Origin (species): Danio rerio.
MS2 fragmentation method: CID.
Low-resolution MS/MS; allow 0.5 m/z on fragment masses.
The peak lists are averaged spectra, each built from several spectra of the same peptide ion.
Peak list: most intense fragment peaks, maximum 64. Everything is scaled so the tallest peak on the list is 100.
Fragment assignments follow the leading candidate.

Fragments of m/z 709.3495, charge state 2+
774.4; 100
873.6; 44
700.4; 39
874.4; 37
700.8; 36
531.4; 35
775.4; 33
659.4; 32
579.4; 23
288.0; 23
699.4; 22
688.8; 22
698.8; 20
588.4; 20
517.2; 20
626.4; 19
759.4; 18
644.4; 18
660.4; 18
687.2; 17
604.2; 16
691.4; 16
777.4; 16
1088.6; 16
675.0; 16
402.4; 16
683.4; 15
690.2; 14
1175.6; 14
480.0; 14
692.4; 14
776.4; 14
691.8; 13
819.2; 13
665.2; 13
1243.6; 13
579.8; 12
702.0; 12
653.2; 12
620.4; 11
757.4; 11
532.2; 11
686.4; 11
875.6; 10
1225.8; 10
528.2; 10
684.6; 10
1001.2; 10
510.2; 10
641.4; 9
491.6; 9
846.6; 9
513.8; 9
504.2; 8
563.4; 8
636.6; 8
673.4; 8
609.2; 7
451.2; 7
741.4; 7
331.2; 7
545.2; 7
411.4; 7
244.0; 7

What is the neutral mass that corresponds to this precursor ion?
Neutral mass: 1416.684 Da; formula: (m/z − 1.00728) × 2.

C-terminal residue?
The residue is arginine (R).

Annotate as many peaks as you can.
y3 at 402.4, b5-NH3 at 528.2, y4 at 531.4, b5 at 545.2, y10²⁺ at 588.4, b6-H2O at 626.4, y5-H2O at 641.4, b6 at 644.4, y5 at 659.4, y5+i at 660.4, p-H2O²⁺ at 700.4, b7-H2O at 741.4, y6-NH3 at 757.4, b7 at 759.4, y6 at 774.4, y6+i at 775.4, y7 at 873.6, y9 at 1088.6, y10 at 1175.6, b11 at 1243.6

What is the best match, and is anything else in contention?
LESSQVDQENLR (confidence 0.99)

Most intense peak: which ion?
m/z 774.4 is labelled y6, which refers to the last 6 residues (DQENLR), charge 1+.